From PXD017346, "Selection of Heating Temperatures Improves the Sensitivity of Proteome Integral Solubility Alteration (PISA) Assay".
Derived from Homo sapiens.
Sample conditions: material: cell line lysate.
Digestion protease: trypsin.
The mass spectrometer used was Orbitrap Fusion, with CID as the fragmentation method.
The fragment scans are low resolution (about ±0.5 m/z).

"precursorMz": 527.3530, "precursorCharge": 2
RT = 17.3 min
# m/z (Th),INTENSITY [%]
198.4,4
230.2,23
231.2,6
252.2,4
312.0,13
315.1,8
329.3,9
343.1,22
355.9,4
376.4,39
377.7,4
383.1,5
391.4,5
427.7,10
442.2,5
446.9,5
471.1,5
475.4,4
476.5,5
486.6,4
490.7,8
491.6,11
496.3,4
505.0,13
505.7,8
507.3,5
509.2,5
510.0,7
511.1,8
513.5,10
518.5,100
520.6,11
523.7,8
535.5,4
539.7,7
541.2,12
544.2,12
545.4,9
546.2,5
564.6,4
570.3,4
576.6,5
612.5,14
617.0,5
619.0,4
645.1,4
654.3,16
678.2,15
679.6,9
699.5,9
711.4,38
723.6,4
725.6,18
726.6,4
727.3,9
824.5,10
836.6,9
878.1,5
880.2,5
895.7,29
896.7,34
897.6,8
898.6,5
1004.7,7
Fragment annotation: 518.5 = p-H2O++, 711.4 = y7, 343.1 = b1, 725.6 = b5, 654.3 = b4, 612.5 = y6, 541.2 = b3, 513.5 = a3 or y5, 329.3 = y3, 315.1 = a1, 442.2 = b2, 383.1 = y4-NH3, 726.6 = b5 isotope, 496.3 = y5-NH3
Proposed peptide: (+229.16)-IVVIAPGR
Confidence: very likely, 95%
Chemical formula: C46[13C]4H89N12[15N]O11; Monoisotopic mass: 1052.6909 Da; Explained intensity: 37%; Cleavages seen: 5 of 7; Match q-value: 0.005; Source protein: SWI/SNF-related matrix-associated actin-dependent regulator of chromatin subfamily A-like protein 1 (SMARCAL1, Q9NZC9); Taxon: Homo sapiens; Precursor neutral mass: 1052.691 Da